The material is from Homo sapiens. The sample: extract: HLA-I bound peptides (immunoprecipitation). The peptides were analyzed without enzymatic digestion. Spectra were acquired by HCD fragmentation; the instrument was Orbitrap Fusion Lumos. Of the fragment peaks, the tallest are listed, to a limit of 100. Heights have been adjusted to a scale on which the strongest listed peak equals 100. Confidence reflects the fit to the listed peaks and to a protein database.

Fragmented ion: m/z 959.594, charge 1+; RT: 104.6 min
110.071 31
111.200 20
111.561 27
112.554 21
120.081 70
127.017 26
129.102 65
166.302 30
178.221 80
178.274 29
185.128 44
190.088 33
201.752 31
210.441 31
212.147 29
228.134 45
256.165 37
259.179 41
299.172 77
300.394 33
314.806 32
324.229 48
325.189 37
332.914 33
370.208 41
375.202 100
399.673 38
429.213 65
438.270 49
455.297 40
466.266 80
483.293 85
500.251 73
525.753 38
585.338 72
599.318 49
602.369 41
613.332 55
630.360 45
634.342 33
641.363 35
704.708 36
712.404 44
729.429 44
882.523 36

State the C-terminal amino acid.
Valine, V.

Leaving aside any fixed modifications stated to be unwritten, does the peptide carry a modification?
No, nothing to report.

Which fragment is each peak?
| m/z | ion |
|---|---|
| 185.128 | b2+ +AL |
| 256.165 | b3+ +A |
| 370.208 | b4+ +N |
| 483.293 | b5+ +L |
| 630.360 | b6+ +F |
| 729.429 | b7+ +V |
| 466.266 | b5-NH3+ |
| 613.332 | b6-NH3+ |
| 712.404 | b7-NH3+ |
| 455.297 | a5+ |
| 602.369 | a6+ |
| 299.172 | int. LAN |
| 375.202 | int. NLF |
| 120.081 | imm. F |

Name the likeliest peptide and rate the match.
ALANLFVIV
How sure: 99%

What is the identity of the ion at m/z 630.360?
Ion b6+ is the peak at m/z 630.360: the first 6 residues (ALANLF), charge 1+.

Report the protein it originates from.
Ubiquitin-conjugating enzyme E2 J2 (UBE2J2, Q8N2K1), residues 232 to 240.

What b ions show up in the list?
b2, b3, b4, b5, b6 and b7.